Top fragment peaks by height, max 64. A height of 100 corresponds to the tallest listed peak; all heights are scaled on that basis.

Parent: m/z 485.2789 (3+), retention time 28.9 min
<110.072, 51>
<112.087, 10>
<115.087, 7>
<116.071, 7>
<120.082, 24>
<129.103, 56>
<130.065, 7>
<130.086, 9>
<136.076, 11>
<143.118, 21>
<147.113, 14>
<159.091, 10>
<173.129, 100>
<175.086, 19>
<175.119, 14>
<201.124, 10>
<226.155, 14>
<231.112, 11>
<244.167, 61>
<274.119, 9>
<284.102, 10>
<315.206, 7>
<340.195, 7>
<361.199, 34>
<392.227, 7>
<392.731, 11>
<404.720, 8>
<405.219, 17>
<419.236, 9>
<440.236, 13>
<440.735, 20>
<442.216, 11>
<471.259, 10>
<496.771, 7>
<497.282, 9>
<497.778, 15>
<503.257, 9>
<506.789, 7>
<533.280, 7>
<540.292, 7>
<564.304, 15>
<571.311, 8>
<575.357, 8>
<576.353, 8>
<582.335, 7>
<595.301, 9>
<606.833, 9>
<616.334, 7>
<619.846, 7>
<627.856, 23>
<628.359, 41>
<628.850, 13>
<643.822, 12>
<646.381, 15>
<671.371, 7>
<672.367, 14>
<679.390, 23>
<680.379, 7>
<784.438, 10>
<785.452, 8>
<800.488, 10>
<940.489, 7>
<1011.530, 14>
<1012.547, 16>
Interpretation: SLKDNIHALFAPK
Confidence in the match: secure
Mods: none; Molecular formula: C67H108N18O18; Error: +4.1 ppm; Intensity explained: 43%; Backbone bonds with an ion: 8 of 12; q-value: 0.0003; Measured neutral mass: 1452.815 Da
Fragment assignments: 147.113 y1, 244.167 y2, 315.206 y3, 575.357 y5, 646.381 y6, 392.227 y7++, 201.124 b2, 671.371 b6, 404.720 b7++, 440.236 b8++, 496.771 b9++, 129.103 y1-H2O, 130.086 y1-NH3, 226.155 y2-H2O, 497.282 y9-NH3++, 173.129 a2, 471.259 internal LKDN, 110.072 imm. H, 120.082 imm. F

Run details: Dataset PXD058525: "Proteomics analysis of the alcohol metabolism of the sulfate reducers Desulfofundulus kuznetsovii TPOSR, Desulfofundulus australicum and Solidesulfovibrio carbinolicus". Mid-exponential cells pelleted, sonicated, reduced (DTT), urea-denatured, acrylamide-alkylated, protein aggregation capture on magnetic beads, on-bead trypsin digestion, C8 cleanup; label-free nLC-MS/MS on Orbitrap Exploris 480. Conditions of this sample: material: cells; genotype: wild type; treatment: electron donor: methanol; dose: 20 mM; medium: sulfate basal medium with cobalt and vitamin B12; time: mid-exponential phase. Digestion was done with trypsin. Instrument and fragmentation method: Orbitrap Exploris 480, HCD.